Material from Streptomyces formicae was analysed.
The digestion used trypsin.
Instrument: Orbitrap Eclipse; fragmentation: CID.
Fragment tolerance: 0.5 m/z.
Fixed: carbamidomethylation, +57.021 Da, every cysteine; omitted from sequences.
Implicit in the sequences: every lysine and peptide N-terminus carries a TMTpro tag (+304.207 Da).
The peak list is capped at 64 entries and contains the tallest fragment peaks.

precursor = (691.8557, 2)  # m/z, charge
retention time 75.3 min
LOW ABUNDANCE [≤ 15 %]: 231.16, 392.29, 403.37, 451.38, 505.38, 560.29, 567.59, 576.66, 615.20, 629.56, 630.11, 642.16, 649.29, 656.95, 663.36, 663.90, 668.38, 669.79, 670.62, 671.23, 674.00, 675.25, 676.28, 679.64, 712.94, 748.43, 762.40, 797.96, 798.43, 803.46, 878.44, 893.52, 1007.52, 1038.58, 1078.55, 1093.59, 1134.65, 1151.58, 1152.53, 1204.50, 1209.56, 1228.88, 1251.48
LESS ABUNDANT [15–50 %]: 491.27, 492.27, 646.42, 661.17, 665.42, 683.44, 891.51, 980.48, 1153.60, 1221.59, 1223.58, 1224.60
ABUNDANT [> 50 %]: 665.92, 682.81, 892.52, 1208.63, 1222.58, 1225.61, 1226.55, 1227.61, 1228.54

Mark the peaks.
392.29 b1 | 403.37 y3 | 505.38 b2 | 663.36 a3 | 682.81 precursor-H2O++ | 878.44 y6 | 980.48 b5 | 1093.59 b6 | 1208.63 b7 | 1209.56 b7 isotope

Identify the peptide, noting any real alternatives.
SIWCEIDR - 0.95

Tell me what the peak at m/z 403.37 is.
m/z 403.37 is due to y3, that is, the last 3 residues (IDR), charge 1+.

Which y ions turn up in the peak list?
y3 and y6.